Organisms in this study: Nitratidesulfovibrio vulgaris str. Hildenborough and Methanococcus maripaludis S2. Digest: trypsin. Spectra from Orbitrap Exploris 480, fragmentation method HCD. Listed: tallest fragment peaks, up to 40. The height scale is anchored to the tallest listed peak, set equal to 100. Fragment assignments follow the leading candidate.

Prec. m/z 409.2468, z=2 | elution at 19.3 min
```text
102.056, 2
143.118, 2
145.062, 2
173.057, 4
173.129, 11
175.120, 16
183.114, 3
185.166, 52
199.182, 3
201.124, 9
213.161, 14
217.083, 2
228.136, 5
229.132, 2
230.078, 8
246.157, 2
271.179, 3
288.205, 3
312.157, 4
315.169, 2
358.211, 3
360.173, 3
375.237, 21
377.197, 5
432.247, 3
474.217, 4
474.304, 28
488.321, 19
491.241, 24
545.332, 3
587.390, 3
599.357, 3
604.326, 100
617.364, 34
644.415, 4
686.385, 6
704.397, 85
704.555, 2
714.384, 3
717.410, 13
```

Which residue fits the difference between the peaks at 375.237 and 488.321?
With a residue mass of 113.084, leucine or isoleucine (L/I) matches the gap of 113.084.

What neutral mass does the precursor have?
816.479 Da, where the mass equals 2 times (m/z − 1.00728).

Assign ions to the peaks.
175.120 [y1 +R] | 288.205 [y2 +L] | 375.237 [y3 +S] | 488.321 [y4 +I] | 617.364 [y5 +E] | 704.397 [y6 +S] | 201.124 [b2 +IS] | 271.179 [y2-NH3] | 358.211 [y3-NH3] | 599.357 [y5-H2O] | 686.385 [y6-H2O] | 183.114 [b2-H2O] | 312.157 [b3-H2O] | 173.129 [a2] | 217.083 [int(SE)] | 102.056 [imm. E]

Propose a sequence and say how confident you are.
ISEISLR - 0.99
Probable co-eluting peptide: DGGIVSIR (2+, m/z 408.73): 173.057 [b2] | 230.078 [b3] | 474.304 [y4] | 587.390 [y5] | 644.415 [y6]